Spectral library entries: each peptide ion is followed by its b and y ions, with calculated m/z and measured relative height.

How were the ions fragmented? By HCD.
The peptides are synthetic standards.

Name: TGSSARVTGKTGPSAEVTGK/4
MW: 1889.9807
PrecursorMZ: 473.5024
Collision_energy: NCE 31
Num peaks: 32
147.113 10 y1
159.076 25 b2
204.134 15 y2
246.108 2 b3
305.182 14 y3
394.711 21 y8^2
404.250 8 y4
423.222 5 y9^2
473.259 25 b10^2
473.746 15 y10^2
520.290 6 y16^3
533.293 6 y5
537.793 3 y11^2
549.300 17 y17^3
552.294 2 b12^2
566.304 4 y12^2
578.311 61 y18^3
597.318 100 y19^3
600.820 1 b13^2
604.330 8 y6
616.828 2 y13^2
659.347 11 b7
666.362 2 y14^2
691.362 13 y7
744.376 3 b16^2
760.395 2 b8
788.415 20 y8
793.910 5 b17^2
823.447 3 y17^2
845.436 22 y9
945.511 3 b10
946.484 11 y10

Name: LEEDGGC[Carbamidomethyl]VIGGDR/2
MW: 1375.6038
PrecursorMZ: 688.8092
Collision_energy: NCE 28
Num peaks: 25
175.119 11 y1
243.134 83 b2
290.146 3 y2
347.167 12 y3
372.177 13 b3
388.690 2 y7^2
404.189 100 y4
487.203 9 b4
503.225 1 y10^2
517.273 58 y5
544.225 2 b5
567.746 14 y11^2
601.246 2 b6
616.341 28 y6
632.267 7 y12^2
761.277 3 b7
776.372 18 y7
833.393 25 y8
860.345 8 b8
890.415 60 y9
973.430 4 b9
1005.442 63 y10
1030.451 1 b10
1134.484 97 y11
1263.527 12 y12

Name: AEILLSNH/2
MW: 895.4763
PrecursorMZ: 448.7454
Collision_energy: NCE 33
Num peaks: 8
156.077 59 y1
201.087 100 b2
270.120 29 y2
314.171 28 b3
357.152 55 y3
470.236 78 y4
583.320 62 y5
696.404 27 y6

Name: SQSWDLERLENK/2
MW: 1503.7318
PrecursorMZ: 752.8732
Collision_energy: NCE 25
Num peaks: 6
147.113 50 y1
216.098 100 b2
261.156 100 y2
645.328 100 y10^2
1244.591 100 b10
1289.648 100 y10

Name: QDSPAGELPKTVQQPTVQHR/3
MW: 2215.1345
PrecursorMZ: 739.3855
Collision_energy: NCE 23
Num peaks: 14
244.093 33 b2
331.125 30 b3
369.206 13 y6^2
685.279 7 b7
709.897 30 y12^2
737.405 50 y6
766.439 23 y13^2
830.960 7 y14^2
859.471 33 y15^2
865.464 13 y7
894.989 17 y16^2
943.516 100 y17^2
987.032 37 y18^2
993.522 10 y8

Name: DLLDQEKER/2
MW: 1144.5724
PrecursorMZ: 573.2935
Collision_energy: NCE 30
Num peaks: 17
175.119 14 y1
229.118 70 b2
304.162 8 y2
342.202 10 b3
345.182 5 y5^2
402.696 26 y6^2
432.257 16 y3
457.229 5 b4
459.238 81 y7^2
515.780 29 y8^2
561.299 18 y4
585.288 2 b5
689.358 39 y5
714.330 2 b6
804.385 100 y6
917.469 62 y7
971.468 4 b8

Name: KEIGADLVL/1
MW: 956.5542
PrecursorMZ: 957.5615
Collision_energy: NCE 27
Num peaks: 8
258.145 3 b2
371.229 10 b3
428.250 5 b4
499.287 18 b5
614.314 35 b6
700.424 6 y7
727.398 48 b7
826.467 100 b8

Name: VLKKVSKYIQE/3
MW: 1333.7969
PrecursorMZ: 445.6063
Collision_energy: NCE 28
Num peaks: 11
148.060 100 y1
213.160 40 b2
276.119 9 y2
469.350 11 b4
473.808 23 b8^2
530.350 38 b9^2
561.830 76 y9^2
594.379 62 b10^2
618.372 55 y10^2
767.393 8 y6
866.462 9 y7

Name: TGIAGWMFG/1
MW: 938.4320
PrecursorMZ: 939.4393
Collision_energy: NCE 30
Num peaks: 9
159.076 14 b2
223.108 43 y2
272.160 88 b3
343.198 38 b4
354.148 45 y3
400.219 67 b5
586.298 86 b6
717.339 100 b7
864.407 32 b8

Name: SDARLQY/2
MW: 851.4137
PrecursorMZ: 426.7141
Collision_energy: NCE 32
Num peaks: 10
182.081 74 y1
203.066 44 b2
274.103 3 b3
310.140 3 y2
430.204 52 b4
543.289 28 b5
579.325 14 y4
650.362 100 y5
671.347 40 b6
765.389 32 y6

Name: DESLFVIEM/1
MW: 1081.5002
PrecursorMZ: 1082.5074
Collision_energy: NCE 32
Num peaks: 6
245.077 49 b2
279.101 10 y2
332.109 100 b3
445.193 87 b4
592.261 72 b5
691.330 28 b6

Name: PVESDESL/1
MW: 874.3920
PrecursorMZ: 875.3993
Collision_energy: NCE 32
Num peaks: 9
132.102 5 y1
197.128 99 b2
219.134 12 y2
326.171 100 b3
413.203 36 b4
528.230 84 b5
657.273 36 b6
679.278 8 y6
744.305 19 b7

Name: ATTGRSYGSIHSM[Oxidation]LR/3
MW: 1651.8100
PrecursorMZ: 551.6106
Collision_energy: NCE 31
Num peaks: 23
173.092 20 b2
175.119 17 y1
288.203 7 y2
330.168 100 y5^2
386.710 13 y6^2
430.226 7 y7^2
435.238 13 y3
441.209 3 b9^2
458.737 7 y8^2
522.270 97 y4
540.269 13 y9^2
566.281 33 b11^2
574.294 3 b6
609.797 7 b12^2
659.329 63 y5
683.314 3 b13^2
690.346 10 y12^2
737.358 3 b7
740.870 50 y13^2
791.394 13 y14^2
794.379 10 b8
881.411 47 b9
994.495 50 b10